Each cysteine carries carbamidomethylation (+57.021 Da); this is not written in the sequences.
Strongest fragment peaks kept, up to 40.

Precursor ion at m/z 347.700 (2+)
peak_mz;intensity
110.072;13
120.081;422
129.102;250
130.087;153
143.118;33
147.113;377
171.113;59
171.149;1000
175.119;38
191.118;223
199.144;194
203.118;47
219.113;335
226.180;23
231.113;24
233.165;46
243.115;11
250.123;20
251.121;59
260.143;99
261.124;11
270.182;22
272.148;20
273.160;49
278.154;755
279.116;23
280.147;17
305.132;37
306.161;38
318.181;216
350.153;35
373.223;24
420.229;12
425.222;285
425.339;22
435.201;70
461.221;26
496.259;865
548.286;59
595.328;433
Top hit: VVAFMK, 0.99
Modified residues: none
Intensity explained: 92%
Bond coverage: 5 of 5
Protein match: Lipid droplet assembly factor 1 (LDAF1, Q96B96)
Taxon: Homo sapiens
Order taken from the database: none
Annotated peaks: 171.149 a2, 496.259 y4, 278.154 y2, 595.328 y5, 120.081 Imm-F, 147.113 y1, 219.113 AF internal, 425.222 y3, 129.102 y1-H2O, 191.118 AF-CO internal, 318.181 VAF internal, 199.144 b2, 130.087 y1-NH3, 260.143 y2-H2O, 171.113 VA internal, 548.286 b5, 251.121 FM-CO internal, 350.153 AFM internal, 143.118 VA-CO internal, 279.116 FM internal, 270.182 b3, 261.124 y2-NH3

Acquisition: This one is from Homo sapiens. Proteolysis: trypsin. These are HCD spectra.